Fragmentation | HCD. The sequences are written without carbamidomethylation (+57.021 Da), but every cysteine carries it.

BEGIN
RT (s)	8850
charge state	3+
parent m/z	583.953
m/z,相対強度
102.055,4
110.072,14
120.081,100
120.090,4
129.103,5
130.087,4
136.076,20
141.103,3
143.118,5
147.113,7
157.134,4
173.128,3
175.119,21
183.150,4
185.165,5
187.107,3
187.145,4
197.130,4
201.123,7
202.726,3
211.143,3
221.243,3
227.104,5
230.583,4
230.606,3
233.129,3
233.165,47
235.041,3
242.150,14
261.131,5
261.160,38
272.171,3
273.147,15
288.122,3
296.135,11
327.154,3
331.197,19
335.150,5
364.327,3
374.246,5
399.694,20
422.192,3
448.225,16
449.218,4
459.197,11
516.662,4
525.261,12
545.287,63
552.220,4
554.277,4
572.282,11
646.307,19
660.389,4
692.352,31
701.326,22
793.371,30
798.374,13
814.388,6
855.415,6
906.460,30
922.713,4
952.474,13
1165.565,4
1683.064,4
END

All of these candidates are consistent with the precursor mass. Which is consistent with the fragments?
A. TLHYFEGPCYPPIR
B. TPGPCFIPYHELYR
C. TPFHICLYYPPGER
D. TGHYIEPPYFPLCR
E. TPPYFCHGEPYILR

Choice D, TGHYIEPPYFPLCR. Tally of matched b and y ions: 1 for A, 1 for B, 1 for C, 15 for D and 2 for E.

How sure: 99%
Matched peaks:
* 102.055 = imm. E
* 110.072 = imm. H
* 120.081 = imm. F
* 136.076 = imm. Y
* 175.119 = y1
* 183.150 = int. PL-CO
* 211.143 = int. PL
* 227.104 = int. EP
* 273.147 = y4++
* 296.135 = b3
* 335.150 = y2
* 399.694 = b7++
* 448.225 = y3
* 459.197 = b4
* 525.261 = y8++
* 545.287 = y4
* 554.277 = b5-H2O
* 572.282 = b5
* 692.352 = y5
* 701.326 = b6
* 798.374 = b7
* 855.415 = y6
* 952.474 = y7